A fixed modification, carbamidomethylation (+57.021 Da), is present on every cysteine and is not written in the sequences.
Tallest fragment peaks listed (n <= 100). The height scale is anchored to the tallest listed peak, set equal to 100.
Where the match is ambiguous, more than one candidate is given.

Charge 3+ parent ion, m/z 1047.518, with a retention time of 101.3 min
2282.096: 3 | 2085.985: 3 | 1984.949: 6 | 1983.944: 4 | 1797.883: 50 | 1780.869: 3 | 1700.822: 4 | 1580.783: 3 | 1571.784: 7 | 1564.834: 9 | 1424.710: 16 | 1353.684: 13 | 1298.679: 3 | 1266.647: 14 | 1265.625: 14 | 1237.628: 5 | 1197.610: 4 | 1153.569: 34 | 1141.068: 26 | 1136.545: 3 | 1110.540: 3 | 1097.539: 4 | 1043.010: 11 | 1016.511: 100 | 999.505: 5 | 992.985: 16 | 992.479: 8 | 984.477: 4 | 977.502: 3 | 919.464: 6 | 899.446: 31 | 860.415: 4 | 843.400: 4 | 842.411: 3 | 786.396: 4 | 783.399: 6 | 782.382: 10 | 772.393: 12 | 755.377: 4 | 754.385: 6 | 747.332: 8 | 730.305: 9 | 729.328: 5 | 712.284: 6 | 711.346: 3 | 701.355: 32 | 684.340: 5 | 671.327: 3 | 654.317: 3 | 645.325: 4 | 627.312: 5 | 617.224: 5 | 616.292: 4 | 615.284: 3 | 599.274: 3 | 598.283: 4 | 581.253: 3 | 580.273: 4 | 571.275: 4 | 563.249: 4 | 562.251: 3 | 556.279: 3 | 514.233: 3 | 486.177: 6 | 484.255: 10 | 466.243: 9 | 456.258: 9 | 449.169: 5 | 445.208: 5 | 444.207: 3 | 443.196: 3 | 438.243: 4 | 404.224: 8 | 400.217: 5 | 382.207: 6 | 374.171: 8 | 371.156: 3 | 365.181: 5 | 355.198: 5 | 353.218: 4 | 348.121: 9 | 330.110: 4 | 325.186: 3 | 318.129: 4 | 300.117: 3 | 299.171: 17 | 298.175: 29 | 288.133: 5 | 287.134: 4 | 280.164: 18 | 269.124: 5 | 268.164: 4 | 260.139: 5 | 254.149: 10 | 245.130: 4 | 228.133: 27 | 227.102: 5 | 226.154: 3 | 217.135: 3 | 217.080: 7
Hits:
1) LNATSEMLPVTWPEFASLHPFAPAEQTR, 0.99
Mods: none | Explained intensity: 75% | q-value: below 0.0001 | Organism: Nitrospira moscoviensis | Observed mass: 3139.532 Da | Stretches of unproven order: L1-N2, S5-E6, P9-V10, P23-E25, Q26-R28
Matched peaks:
217.08	internal-SE
217.14	internal-ML-CO
227.10	internal-PE
228.13	b(2)
245.13	internal-ML
260.14	internal-TW-CO
269.12	internal-NAT-H2O
280.16	internal-PVT-H2O
287.13	internal-NAT
288.13	internal-TW
298.18	internal-PVT
299.17	b(3)
300.12	internal-TSE-H2O
318.13	internal-TSE
330.11	internal-SEM-H2O
348.12	internal-SEM
374.17	internal-EML
382.21	b(4)-H2O
400.22	b(4)
404.22	y(3)
445.21	internal-PEFA
449.17	internal-TSEM
484.26	internal-PVTW
598.28	b(6)-H2O
616.29	b(6)
645.33	internal-PEFASL
701.36	y(6)
729.33	b(7)-H2O
730.31	b(7)-NH3
747.33	b(7)
754.39	y(7)-H2O
772.39	y(7)
786.40	y(14)++
842.41	b(8)-H2O
860.42	b(8)
899.45	y(16)++
919.46	y(8)
992.48	y(17)++
992.99	y(17)++ isotope
1016.51	y(9)
1043.01	y(18)++
1136.55	y(10)-NH3
1141.07	y(20)++
1153.57	y(10)
1197.61	y(21)++
1266.65	y(11)
1353.68	y(12)
1424.71	y(13)
1571.78	y(14)
1700.82	y(15)
1780.87	y(16)-NH3
1797.88	y(16)
1983.94	y(17)
1984.95	y(17) isotope

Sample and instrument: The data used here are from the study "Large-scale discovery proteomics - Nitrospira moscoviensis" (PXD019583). Sample origin: Nitrospira moscoviensis. Sample conditions: run type: fraction series; strain: M-1; genome: NZ_CP011801.1; material: cells; medium: NOB mineral salts medium with nitrite; setting: membrane bioreactor, steady state; extract: soluble protein fraction, high pH reversed-phase fractionated; fraction: high pH fraction 8. The proteins had been digested by trypsin. Spectrometer: Q Exactive.